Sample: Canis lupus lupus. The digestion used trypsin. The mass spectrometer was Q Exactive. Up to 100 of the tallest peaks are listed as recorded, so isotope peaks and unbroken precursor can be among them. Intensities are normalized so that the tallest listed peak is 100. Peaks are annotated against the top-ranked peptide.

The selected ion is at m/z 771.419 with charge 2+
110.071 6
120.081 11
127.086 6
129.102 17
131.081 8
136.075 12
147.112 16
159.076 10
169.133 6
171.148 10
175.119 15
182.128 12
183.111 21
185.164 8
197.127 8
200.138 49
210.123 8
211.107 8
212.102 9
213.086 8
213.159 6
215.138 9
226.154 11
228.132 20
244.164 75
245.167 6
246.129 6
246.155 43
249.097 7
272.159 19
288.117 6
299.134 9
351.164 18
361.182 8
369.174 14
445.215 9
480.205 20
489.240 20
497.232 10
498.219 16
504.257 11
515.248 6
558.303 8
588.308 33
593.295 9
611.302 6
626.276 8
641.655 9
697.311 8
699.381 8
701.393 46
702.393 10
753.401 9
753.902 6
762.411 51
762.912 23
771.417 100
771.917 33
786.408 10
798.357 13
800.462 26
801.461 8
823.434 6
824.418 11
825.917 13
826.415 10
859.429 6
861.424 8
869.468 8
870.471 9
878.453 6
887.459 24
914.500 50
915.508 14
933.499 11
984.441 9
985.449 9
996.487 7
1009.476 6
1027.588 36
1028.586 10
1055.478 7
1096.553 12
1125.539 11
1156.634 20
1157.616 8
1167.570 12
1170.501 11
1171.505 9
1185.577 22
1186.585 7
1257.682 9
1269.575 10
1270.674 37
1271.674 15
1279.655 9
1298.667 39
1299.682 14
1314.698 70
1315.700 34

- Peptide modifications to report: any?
  The answer is no.

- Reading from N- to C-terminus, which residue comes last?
  That is arginine (R).

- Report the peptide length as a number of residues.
  Peptide length = 14 residues.

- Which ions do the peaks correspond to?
  131.08 is internal GT-CO, 159.08 is internal GT, 175.12 is y1, 185.16 is internal VI-CO, 200.14 is a2, 210.12 is b2-H2O, 211.11 is b2-NH3, 213.16 is internal VI, 228.13 is b2, 246.16 is y2, 288.12 is internal GTE, 361.18 is y3, 369.17 is b4-NH3, 489.24 is y4, 497.23 is b5-H2O, 498.22 is b5-NH3, 515.25 is b5, 588.31 is y5, 611.30 is b6-NH3, 701.39 is y6, 702.39 is y6 M+1, 762.41 is precursor-H2O^2, 762.91 is precursor-H2O^2 M+1, 771.42 is precursor^2, 771.92 is precursor^2 M+1, 800.46 is y7, 801.46 is y7 M+1, 823.43 is b8-H2O, 824.42 is b8-NH3, 914.50 is y8, 915.51 is y8 M+1, 1027.59 is y9, 1028.59 is y9 M+1, 1156.63 is y10, 1257.68 is y11, 1279.66 is b12-NH3, 1314.70 is y12, 1315.70 is y12 M+1

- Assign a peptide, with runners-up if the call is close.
  QVGTELNVIVQDAR
P(correct): 99%
Lower-ranked matches: none in contention

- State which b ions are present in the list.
  b2 and b5.

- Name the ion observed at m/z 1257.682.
  The ion observed at m/z 1257.682 is y11. It represents the last 11 residues (TELNVIVQDAR), charge 1+.

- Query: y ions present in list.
  y1, y2, y3, y4, y5, y6, y7, y8, y9, y10, y11 and y12.